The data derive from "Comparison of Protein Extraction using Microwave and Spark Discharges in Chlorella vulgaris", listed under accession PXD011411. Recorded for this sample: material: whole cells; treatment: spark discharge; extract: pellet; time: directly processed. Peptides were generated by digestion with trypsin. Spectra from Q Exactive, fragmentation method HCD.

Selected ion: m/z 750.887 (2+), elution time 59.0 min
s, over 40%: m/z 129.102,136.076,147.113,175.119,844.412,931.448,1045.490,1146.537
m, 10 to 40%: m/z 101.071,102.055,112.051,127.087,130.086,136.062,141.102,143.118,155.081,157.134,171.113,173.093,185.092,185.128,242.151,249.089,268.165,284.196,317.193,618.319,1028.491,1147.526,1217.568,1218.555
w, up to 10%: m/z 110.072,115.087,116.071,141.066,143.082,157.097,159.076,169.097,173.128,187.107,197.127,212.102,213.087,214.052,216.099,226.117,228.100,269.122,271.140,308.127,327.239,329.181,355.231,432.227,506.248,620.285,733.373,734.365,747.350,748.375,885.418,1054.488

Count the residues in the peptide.
15 residues long.

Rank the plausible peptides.
LGLATNSPESVDAAR (0.99)

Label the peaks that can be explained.
y8 at 844.412, y11 at 1146.537, y10 at 1045.490, y9 at 931.448, y1 at 175.119, b3 at 284.196, b2 at 171.113, y3 at 317.193, int. GLA at 242.151, int. AT at 173.093, int. LA at 185.128, int. LA-CO at 157.134, a2 at 143.118, y6 at 618.319, y12 at 1217.568, int. AT-H2O at 155.081, int. SP at 185.092, immonium E at 102.055, int. SV-H2O at 169.097, int. AA at 143.082, int. TN at 216.099, int. AA-CO at 115.087, int. SV at 187.107, a4 at 327.239, int. SP-CO at 157.097, b4 at 355.231